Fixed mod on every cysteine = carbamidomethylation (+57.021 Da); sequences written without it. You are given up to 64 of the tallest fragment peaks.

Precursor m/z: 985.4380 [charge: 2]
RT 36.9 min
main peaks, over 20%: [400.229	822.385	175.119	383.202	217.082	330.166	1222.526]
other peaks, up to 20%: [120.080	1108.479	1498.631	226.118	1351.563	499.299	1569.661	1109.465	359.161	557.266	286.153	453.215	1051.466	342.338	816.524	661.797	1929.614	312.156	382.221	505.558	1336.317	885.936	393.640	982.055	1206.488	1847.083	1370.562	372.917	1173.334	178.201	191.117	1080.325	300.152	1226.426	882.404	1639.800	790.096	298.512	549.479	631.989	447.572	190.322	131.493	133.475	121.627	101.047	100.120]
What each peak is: 175.119 [y1 +R] | 400.229 [y3 +PQ] | 499.299 [y4 +V] | 822.385 [y6 +CY] | 1051.466 [y9 +GGD] | 1108.479 [y10 +G] | 1222.526 [y11 +N] | 1351.563 [y12 +E] | 1498.631 [y13 +F] | 1569.661 [y14 +A] | 217.082 [b2 +TD] | 330.166 [b3 +I] | 286.153 [y2-NH3] | 382.221 [y3-H2O] | 383.202 [y3-NH3] | 312.156 [b3-H2O] | 226.118 [internal PQ] | 120.080 [imm(F)]
Possible identities:
* TDIAAFENGGGDCYVPQR | 0.99
Mods: only the fixed ones
Intensity explained: 66%

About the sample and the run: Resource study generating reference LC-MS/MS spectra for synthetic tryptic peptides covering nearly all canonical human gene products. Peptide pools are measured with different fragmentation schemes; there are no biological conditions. Sample conditions: run type: standard. The technique used to fragment the peptides was HCD. Origin: chemical peptide synthesis.